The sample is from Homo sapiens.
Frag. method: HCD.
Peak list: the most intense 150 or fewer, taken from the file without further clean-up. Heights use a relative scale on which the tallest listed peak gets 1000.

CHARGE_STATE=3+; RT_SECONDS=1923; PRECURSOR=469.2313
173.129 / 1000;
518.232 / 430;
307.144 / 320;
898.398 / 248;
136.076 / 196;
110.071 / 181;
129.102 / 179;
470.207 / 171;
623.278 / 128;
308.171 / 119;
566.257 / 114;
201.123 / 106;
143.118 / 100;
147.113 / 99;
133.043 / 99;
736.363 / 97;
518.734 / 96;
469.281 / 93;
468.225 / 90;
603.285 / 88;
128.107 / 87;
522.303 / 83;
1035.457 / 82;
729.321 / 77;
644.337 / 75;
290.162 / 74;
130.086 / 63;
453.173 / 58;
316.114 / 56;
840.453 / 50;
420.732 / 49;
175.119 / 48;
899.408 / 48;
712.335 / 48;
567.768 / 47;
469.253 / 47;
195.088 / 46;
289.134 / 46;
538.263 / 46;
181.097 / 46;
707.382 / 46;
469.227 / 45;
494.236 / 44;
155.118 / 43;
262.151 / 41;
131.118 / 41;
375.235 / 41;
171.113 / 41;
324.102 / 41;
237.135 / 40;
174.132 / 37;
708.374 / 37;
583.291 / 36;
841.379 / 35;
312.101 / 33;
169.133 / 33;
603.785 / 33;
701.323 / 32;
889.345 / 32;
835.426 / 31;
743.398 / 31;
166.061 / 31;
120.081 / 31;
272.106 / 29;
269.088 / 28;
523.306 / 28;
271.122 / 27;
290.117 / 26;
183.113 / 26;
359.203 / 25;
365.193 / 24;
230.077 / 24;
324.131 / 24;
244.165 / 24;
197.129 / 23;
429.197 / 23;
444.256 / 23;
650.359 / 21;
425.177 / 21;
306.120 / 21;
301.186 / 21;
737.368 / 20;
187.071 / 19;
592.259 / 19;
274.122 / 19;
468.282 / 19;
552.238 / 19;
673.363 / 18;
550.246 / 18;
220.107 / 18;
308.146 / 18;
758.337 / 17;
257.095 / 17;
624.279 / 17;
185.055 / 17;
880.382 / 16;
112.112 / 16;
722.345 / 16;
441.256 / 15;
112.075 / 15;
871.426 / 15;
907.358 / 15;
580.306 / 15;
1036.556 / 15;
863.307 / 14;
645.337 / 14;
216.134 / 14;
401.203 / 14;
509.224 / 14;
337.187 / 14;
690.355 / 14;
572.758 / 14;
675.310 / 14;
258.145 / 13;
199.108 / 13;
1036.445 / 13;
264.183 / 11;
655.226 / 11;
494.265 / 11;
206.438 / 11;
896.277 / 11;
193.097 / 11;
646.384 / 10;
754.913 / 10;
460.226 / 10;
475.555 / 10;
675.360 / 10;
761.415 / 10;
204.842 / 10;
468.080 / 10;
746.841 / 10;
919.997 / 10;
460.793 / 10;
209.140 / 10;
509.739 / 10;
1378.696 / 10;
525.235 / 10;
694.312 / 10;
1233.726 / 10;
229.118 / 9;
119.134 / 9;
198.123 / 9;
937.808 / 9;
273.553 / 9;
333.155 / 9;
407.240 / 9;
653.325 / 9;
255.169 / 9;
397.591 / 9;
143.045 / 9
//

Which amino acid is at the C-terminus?
Lysine, i.e. K.

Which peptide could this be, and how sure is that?
  TVAVHGEEIYC[Carbamidomethyl]K: near certain

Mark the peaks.
147.113: y1; 307.144: y2; 583.291: y4; 712.335: y5; 841.379: y6; 898.398: y7; 1035.457: y8; 518.232: y8^2+; 567.768: y9^2+; 603.285: y10^2+; 201.123: b2; 129.102: y1-H2O; 130.086: y1-NH3; 289.134: y2-H2O; 290.117: y2-NH3; 880.382: y7-H2O; 509.224: y8-H2O^2+; 183.113: b2-H2O; 173.129: a2; 244.165: a3; 143.118: int. VA-CO; 171.113: int. VA; 187.071: int. GE; 195.088: int. HG; 209.140: int. VH-CO; 237.135: int. VH; 306.120: int. HGE-H2O; 308.171: int. AVH; 316.114: int. GEE; 324.102: int. YC[Carbamidomethyl]; 324.131: int. HGE; 365.193: int. AVHG; 407.240: int. VAVH; 429.197: int. GEEI; 453.173: int. HGEE; 110.071: immonium H; 133.043: immonium C(cam); 136.076: immonium Y; 174.132: a2 isotope; 308.146: y2 isotope; 518.734: y8^2+ isotope; 603.785: y10^2+ isotope; 899.408: y7 isotope

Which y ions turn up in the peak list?
y1, y2, y4, y5, y6, y7, y8, y9 and y10.

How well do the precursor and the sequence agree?
m/z (calc) = 469.2309; error = +0.9 ppm.